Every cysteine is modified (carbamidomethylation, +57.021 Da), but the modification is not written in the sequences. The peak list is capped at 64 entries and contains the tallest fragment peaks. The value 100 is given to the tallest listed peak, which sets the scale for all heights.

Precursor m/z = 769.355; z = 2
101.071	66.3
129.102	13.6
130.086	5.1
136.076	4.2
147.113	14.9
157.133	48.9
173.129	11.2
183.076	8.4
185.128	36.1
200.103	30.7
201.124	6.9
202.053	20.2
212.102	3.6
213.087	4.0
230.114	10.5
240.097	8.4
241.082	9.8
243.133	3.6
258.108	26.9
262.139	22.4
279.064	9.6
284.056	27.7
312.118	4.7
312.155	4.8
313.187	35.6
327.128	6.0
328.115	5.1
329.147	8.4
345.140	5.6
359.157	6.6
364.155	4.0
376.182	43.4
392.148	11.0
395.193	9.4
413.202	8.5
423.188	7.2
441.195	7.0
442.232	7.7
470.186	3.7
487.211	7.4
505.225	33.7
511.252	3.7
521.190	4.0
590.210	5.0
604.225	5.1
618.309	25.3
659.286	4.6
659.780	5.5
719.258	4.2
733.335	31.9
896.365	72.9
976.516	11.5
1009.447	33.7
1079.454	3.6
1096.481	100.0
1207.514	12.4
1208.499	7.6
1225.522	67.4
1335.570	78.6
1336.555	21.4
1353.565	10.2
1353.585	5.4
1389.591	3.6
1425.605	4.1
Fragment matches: y1+ +K = 147.113, y2+ +D = 262.139, y3+ +N = 376.182, y4+ +E = 505.225, y5+ +L = 618.309, y6+ +D = 733.335, y1-H2O+ = 129.102, y1-NH3+ = 130.086, y3-NH3+ = 359.157, y4-H2O+ = 487.211, Imm-Q = 101.071
Candidate: LTQESVM(+15.99)DLENDK (confidence 99%)
Formula: C62H104N16O27S
Bond coverage: 6 of 12
Neutral mass: 1536.695 Da
Order not fixed by the main ion series: L1-M7

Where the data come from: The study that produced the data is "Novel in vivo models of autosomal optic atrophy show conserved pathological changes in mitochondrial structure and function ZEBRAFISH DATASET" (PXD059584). The sample material stems from Danio rerio. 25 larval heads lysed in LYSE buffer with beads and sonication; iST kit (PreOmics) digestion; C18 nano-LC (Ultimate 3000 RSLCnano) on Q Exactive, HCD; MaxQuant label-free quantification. Recorded for this sample: material: larval heads. Digestion: trypsin. Run on Q Exactive. Fragments with a clear isotope pattern were recalculated as singly charged ions.